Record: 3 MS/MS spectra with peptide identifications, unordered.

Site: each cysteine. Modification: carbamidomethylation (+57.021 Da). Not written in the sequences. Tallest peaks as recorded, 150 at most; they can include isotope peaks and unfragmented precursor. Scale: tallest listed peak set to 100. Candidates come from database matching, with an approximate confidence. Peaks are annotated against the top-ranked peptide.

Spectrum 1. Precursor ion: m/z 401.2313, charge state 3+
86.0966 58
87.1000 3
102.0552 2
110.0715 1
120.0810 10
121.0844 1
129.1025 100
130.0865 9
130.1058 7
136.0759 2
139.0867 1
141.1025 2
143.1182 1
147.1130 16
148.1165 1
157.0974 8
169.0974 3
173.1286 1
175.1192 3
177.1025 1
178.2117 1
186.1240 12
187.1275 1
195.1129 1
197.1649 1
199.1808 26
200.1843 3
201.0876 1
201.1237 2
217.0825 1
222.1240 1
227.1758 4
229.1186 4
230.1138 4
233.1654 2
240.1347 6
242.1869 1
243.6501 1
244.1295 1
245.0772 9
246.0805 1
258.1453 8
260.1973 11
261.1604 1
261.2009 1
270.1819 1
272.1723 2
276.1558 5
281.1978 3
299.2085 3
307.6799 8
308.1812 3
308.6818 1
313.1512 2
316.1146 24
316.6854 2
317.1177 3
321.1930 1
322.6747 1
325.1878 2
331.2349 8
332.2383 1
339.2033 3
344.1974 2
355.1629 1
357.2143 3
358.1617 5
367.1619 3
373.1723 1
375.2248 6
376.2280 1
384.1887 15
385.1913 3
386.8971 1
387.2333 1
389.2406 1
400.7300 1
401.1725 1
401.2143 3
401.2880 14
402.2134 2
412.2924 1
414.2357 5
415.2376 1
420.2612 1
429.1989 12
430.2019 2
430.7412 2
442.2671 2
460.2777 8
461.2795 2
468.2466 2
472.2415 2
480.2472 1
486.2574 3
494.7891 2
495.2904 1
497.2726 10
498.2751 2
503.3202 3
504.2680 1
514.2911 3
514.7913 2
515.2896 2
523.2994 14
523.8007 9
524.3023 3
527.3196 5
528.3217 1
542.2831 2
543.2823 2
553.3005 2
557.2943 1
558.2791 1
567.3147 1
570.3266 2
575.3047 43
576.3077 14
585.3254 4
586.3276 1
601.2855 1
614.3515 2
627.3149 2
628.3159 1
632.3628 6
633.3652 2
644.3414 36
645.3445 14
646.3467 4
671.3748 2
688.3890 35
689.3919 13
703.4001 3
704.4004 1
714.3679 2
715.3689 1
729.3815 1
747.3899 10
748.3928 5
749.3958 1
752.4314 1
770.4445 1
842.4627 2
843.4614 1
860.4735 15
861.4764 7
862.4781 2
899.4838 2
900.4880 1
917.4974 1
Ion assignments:
ion	m/z
y1 +K	147.1130
y2 +E	276.1558
y3 +V	375.2248
y4 +K	503.3202
y5 +E	632.3628
y5(2+)	316.6854
y6 +D	747.3899
y7 +L	860.4735
y7(2+)	430.7412
y8(2+) +K	494.7891
y9(2+) +G	523.2994
y1-H2O	129.1025
y1-NH3	130.0865
y2-H2O	258.1453
y3-H2O	357.2143
y4-NH3(2+)	243.6501
y5-H2O	614.3515
y5-H2O(2+)	307.6799
y6-H2O	729.3815
y7-H2O	842.4627
y9-H2O(2+)	514.2911
b2-H2O	195.1129
internal-GKL	299.2085
internal-DEK-H2O	355.1629
internal-LDE	358.1617
internal-DEK	373.1723
internal-GKLD	414.2357
internal-DEKV	472.2415
internal-KLDE	486.2574
imm. L/I	86.0966
imm. E	102.0552
imm. L/I isotope	87.1000
y1-H2O isotope	130.1058
y1 isotope	148.1165
y5-H2O(2+) isotope	308.1812
y5-H2O(2+) 2nd isotope	308.6818
y3 isotope	376.2280
internal-GKLD isotope	415.2376
y8(2+) isotope	495.2904
y9-H2O(2+) isotope	514.7913
y9-H2O(2+) 2nd isotope	515.2896
y9(2+) isotope	523.8007
y9(2+) 2nd isotope	524.3023
y5 isotope	633.3652
y6 isotope	748.3928
y6 2nd isotope	749.3958
y7-H2O isotope	843.4614
y7 isotope	861.4764
y7 2nd isotope	862.4781
Sequence: (ac)-IGKLDEKVEK picked at isotope +1 - 90%
Share of listed intensity explained: 42%

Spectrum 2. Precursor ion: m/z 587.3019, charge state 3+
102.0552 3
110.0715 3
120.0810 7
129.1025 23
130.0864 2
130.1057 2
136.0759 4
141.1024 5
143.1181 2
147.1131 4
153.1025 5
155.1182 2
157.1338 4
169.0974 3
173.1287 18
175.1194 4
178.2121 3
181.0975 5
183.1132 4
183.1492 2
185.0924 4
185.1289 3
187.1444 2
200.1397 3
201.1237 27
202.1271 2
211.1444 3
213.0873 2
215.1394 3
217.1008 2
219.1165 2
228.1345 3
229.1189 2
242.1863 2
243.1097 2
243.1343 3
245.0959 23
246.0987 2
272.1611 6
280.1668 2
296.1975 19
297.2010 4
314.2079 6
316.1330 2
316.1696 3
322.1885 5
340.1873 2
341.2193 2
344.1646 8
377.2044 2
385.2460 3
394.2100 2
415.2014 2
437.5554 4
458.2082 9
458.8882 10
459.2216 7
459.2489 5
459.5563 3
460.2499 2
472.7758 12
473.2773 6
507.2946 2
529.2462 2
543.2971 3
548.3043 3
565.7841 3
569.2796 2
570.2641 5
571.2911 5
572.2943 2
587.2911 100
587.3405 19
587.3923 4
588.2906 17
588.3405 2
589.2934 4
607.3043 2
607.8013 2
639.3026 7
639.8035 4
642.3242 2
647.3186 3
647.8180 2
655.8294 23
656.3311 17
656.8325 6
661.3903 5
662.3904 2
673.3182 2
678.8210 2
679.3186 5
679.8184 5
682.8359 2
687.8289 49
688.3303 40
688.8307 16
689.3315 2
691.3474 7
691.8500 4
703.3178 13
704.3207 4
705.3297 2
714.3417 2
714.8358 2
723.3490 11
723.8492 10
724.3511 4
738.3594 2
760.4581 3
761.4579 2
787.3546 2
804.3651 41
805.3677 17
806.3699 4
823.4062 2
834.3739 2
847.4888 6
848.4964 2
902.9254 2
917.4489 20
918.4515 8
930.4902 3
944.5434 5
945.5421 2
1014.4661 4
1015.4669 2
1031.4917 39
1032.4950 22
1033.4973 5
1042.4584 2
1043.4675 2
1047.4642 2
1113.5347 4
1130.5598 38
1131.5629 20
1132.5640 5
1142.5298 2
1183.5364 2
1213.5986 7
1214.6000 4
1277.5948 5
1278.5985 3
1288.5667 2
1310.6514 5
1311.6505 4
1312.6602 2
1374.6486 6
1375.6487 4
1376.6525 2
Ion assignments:
ion	m/z
y1 +R	175.1194
y2 +F	322.1885
y3 +H	459.2489
y5 +DE	703.3178
y6 +T	804.3651
y7 +I	917.4489
y8 +N	1031.4917
y9 +V	1130.5598
y9(2+)	565.7841
y10 +M(ox)	1277.5948
y10(2+)	639.3026
y11 +P	1374.6486
y11(2+)	687.8289
y12(2+) +A	723.3490
y14(2+) +SI	823.4062
b2 +IS	201.1237
b3 +I	314.2079
b4 +A	385.2460
y8-NH3	1014.4661
y9-NH3	1113.5347
y10-CH4SO	1213.5986
y10-CH4SO(2+)	607.3043
y11-CH4SO	1310.6514
y11-CH4SO(2+)	655.8294
y11-H2O(2+)	678.8210
y11-NH3(2+)	679.3186
y12-CH4SO(2+)	691.3474
y12-H2O(2+)	714.3417
y12-NH3(2+)	714.8358
b2-H2O	183.1132
b3-H2O	296.1975
a2	173.1287
internal-AP-CO	141.1024
internal-IA-CO	157.1338
internal-AP	169.0974
internal-IA	185.1289
internal-IT-CO	187.1444
internal-NI-CO	200.1397
internal-IT	215.1394
internal-PM(ox)-CO	217.1008
internal-NI	228.1345
internal-PM(ox)	245.0959
internal-SIA	272.1611
internal-APM(ox)	316.1330
internal-PM(ox)V	344.1646
internal-APM(ox)V	415.2014
internal-PM(ox)VN	458.2082
internal-PM(ox)VNI	571.2911
imm. E	102.0552
imm. H	110.0715
imm. F	120.0810
b2 isotope	202.1271
internal-PM(ox) isotope	246.0987
b3-H2O isotope	297.2010
y3 isotope	460.2499
internal-PM(ox)VNI isotope	572.2943
y10-CH4SO(2+) isotope	607.8013
y10(2+) isotope	639.8035
y11-CH4SO(2+) isotope	656.3311
y11-CH4SO(2+) 2nd isotope	656.8325
y11-NH3(2+) isotope	679.8184
y11(2+) isotope	688.3303
y11(2+) 2nd isotope	688.8307
y11(2+) 3rd isotope	689.3315
y12-CH4SO(2+) isotope	691.8500
y5 isotope	704.3207
y5 2nd isotope	705.3297
y12(2+) isotope	723.8492
y12(2+) 2nd isotope	724.3511
y6 isotope	805.3677
y6 2nd isotope	806.3699
y7 isotope	918.4515
y8-NH3 isotope	1015.4669
y8 isotope	1032.4950
y8 2nd isotope	1033.4973
y9 isotope	1131.5629
y9 2nd isotope	1132.5640
y10-CH4SO isotope	1214.6000
y10 isotope	1278.5985
y11-CH4SO isotope	1311.6505
y11-CH4SO 2nd isotope	1312.6602
y11 isotope	1375.6487
y11 2nd isotope	1376.6525
Sequence: ISIAPM(ox)VNITDEHFR picked at isotope +1 - 99%
Share of listed intensity explained: 67%

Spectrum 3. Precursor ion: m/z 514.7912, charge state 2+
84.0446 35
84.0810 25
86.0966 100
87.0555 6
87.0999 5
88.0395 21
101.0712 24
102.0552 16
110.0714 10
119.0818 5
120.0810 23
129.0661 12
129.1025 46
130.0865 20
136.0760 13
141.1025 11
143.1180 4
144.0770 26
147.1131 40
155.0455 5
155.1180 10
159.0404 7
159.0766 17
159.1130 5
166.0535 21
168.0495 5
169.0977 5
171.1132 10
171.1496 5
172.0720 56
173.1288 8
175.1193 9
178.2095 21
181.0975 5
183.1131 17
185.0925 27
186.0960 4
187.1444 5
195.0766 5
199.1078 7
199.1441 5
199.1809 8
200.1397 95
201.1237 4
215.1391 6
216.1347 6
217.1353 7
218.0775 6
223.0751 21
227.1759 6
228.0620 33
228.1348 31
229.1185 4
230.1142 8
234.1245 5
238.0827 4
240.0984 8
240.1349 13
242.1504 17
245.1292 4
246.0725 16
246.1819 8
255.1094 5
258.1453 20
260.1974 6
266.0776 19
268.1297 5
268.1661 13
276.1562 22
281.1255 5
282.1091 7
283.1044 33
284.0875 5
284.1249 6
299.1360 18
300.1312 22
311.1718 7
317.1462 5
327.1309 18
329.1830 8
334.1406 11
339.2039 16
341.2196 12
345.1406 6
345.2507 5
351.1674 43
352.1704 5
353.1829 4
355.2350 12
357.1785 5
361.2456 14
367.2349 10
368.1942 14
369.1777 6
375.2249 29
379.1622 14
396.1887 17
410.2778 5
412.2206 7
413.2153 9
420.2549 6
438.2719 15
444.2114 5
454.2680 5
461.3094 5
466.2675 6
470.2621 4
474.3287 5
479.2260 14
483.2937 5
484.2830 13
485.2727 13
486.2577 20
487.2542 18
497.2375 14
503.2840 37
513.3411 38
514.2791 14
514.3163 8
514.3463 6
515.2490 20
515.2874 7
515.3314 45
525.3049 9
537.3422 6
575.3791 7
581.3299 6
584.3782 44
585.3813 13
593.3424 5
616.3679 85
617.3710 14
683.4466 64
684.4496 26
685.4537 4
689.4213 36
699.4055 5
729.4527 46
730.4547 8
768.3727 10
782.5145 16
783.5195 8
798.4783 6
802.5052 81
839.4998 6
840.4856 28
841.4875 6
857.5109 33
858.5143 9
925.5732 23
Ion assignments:
ion	m/z
y1 +K	147.1131
y2 +E	276.1562
y3 +V	375.2249
y4 +Q	503.2840
y5 +L	616.3679
y6 +L	729.4527
y7 +Q	857.5109
b2 +(ac)-QQ	299.1360
b3 +L	412.2206
b4 +L	525.3049
y1-H2O	129.1025
y1-NH3	130.0865
y2-H2O	258.1453
y4-H2O	485.2727
y4-NH3	486.2577
y7-H2O	839.4998
y7-NH3	840.4856
y7-H2O(2+)	420.2549
b2-H2O	281.1255
b2-NH3	282.1091
internal-LQV	341.2196
internal-QLL	355.2350
internal-QVE	357.1785
internal-LQVE	470.2621
internal-QLLQ	483.2937
imm. E-H2O	84.0446
imm. K-NH3	84.0810
imm. L/I	86.0966
imm. Q	101.0712
imm. E	102.0552
imm. L/I isotope	87.0999
y5 isotope	617.3710
y6 isotope	730.4547
y7-NH3 isotope	841.4875
y7 isotope	858.5143
Sequence: (ac)-QQLLQVEK picked at isotope +1 - 90%
Share of listed intensity explained: 32%

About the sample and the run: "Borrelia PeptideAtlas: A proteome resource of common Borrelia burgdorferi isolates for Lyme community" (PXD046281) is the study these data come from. The material is from Borreliella burgdorferi. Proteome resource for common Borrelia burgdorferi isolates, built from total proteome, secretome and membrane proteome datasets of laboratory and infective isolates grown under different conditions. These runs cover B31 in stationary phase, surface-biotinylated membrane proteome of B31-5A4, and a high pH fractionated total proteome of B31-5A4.